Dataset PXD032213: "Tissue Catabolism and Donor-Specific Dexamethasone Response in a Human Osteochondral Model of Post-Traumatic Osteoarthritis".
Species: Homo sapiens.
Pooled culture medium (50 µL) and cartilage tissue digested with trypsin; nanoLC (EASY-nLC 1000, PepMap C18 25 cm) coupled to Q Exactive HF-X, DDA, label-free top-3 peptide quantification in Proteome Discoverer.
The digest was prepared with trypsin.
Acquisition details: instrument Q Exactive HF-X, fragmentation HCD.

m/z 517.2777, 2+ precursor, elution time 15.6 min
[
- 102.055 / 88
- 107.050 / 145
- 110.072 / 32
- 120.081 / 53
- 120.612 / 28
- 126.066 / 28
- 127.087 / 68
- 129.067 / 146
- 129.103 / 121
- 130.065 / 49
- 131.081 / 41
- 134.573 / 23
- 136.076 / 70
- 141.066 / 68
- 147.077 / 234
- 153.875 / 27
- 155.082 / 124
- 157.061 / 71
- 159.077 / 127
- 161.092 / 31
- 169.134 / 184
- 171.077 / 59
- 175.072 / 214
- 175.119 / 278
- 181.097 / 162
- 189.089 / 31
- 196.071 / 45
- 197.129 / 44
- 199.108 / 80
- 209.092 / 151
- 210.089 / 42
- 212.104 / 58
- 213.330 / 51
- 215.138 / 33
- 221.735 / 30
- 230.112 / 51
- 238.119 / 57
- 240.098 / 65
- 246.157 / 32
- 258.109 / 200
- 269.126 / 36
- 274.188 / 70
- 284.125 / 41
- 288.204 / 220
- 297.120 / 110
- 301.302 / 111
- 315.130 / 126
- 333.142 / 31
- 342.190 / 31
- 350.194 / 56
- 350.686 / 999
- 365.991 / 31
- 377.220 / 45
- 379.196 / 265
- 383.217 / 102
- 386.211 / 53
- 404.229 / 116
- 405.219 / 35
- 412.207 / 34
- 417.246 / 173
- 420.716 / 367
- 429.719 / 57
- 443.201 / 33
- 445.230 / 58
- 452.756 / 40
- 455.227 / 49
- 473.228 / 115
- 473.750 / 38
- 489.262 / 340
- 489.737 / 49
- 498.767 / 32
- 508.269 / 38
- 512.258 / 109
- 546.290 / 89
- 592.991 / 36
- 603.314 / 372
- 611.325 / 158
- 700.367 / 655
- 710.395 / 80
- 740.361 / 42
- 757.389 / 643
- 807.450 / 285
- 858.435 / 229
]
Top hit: EPPVVEHAR
ID confidence: confident
PTMs: none; Formula: C45H72N14O14; Error: +5.4 ppm; Intensity explained: 16%; Protein's organism: Homo sapiens; Precursor neutral mass: 1032.541 Da; Cleavage: one end was not made by the enzyme
Interpreted peaks:
807.450,y7
175.119,y1
611.325,y5
209.092,b2-H2O
404.229,y7²⁺
512.258,y4
383.217,y3
102.055,a1
199.108,a2
710.395,y6
452.756,y8²⁺
508.269,precursor-H2O²⁺
405.219,b4-H2O
246.157,y2
110.072,imm(H)